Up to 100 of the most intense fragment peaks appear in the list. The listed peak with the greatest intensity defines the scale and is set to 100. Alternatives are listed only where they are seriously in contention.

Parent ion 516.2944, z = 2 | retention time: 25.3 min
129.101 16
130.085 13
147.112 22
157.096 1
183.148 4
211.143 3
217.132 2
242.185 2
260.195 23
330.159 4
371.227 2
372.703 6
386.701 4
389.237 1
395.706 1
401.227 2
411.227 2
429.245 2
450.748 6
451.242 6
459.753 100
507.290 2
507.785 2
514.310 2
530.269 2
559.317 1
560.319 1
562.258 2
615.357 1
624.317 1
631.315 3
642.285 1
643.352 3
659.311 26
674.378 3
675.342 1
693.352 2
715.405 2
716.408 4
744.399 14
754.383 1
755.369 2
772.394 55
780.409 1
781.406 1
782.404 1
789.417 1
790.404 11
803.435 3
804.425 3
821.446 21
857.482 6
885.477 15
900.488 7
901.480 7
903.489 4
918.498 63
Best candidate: IPFREELK
Posterior probability: 0.99
Molecular formula: C48H78N12O13
Precursor error: -6.7 ppm
Share of listed intensity explained: 89%
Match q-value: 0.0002
Protein: prolyl oligopeptidase (Fjoh_1313, A5FKD2)
Species: Flavobacterium johnsoniae
Neutral mass: 1030.574 Da
Order not fixed by the main ion series: none
Peak identities: y1 147.112 | y2 260.195 | y3 389.237 | y5 674.378 | y6 821.446 | y6++ 411.227 | y7 918.498 | y7++ 459.753 | b2 211.143 | b4 514.310 | b5 643.352 | b6 772.394 | b6++ 386.701 | b7 885.477 | y1-H2O 129.101 | y1-NH3 130.085 | y2-H2O 242.185 | y3-H2O 371.227 | y6-H2O 803.435 | y6-NH3 804.425 | y7-H2O 900.488 | y7-NH3 901.480 | y7-H2O++ 450.748 | y7-NH3++ 451.242 | b6-H2O 754.383 | b6-NH3 755.369 | a2 183.148 | a5 615.357 | a6 744.399 | a7 857.482 | p-H2O++ 507.290 | p-NH3++ 507.785 | int(PFR) 401.227 | int(PFRE) 530.269 | int(FREE) 562.258 | int(PFREE) 659.311

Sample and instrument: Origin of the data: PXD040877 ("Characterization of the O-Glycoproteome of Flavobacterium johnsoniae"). The sample is from Flavobacterium johnsoniae UW101. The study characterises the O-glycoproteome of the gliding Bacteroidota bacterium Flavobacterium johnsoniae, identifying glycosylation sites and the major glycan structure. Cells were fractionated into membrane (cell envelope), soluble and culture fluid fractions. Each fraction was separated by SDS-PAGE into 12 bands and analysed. Sample conditions: strain: UW101; material: soluble fraction; extract: SDS-PAGE gel bands, trypsin digest. Peptides were generated by digestion with trypsin. The instrument in this experiment was Orbitrap Fusion Lumos.